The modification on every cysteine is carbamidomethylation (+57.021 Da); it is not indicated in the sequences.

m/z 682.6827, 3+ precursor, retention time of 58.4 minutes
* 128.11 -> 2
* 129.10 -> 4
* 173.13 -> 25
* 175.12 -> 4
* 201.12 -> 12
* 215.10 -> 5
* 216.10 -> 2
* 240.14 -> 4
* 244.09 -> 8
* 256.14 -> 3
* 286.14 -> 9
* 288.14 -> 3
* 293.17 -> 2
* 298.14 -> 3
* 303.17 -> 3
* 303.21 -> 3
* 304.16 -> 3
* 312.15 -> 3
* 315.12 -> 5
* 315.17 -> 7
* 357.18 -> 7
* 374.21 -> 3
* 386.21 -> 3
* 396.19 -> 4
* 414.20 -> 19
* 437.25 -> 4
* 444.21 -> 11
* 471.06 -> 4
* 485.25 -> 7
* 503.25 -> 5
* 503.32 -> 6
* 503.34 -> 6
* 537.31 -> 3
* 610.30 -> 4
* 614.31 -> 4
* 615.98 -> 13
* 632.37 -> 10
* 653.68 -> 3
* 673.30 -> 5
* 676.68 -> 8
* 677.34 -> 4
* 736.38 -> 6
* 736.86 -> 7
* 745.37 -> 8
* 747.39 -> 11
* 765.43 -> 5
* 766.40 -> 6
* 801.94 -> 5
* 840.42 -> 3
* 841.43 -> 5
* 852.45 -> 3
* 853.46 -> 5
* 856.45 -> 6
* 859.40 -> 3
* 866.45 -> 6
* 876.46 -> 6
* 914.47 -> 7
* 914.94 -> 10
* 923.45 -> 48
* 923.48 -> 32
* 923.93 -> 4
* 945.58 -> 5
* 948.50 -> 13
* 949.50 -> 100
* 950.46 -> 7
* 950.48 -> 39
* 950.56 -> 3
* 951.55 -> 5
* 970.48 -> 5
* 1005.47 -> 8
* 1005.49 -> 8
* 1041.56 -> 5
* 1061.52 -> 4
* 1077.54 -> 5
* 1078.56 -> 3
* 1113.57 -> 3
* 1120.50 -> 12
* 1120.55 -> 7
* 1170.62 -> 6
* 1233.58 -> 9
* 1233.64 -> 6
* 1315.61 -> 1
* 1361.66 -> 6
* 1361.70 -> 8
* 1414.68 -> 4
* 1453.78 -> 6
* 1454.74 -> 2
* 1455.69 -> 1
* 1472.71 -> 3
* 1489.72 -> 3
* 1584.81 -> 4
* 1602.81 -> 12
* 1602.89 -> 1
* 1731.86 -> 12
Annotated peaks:
175.12,y_1
303.21,y_2
503.32,y_4
632.37,y_5
747.39,y_6
374.21,y_6(2+)
876.46,y_7
1005.49,y_8
503.25,y_8(2+)
1120.50,y_9
1233.58,y_10
1361.70,y_11
745.37,y_12(2+)
1602.81,y_13
1731.86,y_14
866.45,y_14(2+)
923.45,y_15(2+)
615.98,y_15(3+)
201.12,b_2
315.17,b_3
444.21,b_4
1041.56,b_9
1170.62,b_10
1414.68,b_12
859.40,y_7-NH3
1472.71,y_12-NH3
736.38,y_12-H2O(2+)
736.86,y_12-NH3(2+)
1584.81,y_13-H2O
914.47,y_15-H2O(2+)
914.94,y_15-NH3(2+)
298.14,b_3-NH3
173.13,a_2
676.68,p-H2O(3+)
Rank 1: SINEIQKLDEEDESLKR (confidence 99%)
Modified residues: none
Formula: C85H144N24O34
Calculated mass: 2045.0277 Da
Precursor error: -0.7 ppm
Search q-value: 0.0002
Organism: Fasciola hepatica
Order not fixed by the main ion series: S1-I2, S14-L15
Probably mixed in: VDAQPSPMVVYR (2+), giving b_2 215.10, b_3 286.14, b_4 414.20, y_3 437.25, y_8 948.50

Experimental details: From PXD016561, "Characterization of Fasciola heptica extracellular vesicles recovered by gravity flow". The sample was prepared from Fasciola hepatica. Recorded for this sample: material: extracellular vesicles from excretory-secretory products; time: adult stage, 5 h culture; extract: gravity flow dialysis isolation. Proteins were proteolysed with trypsin.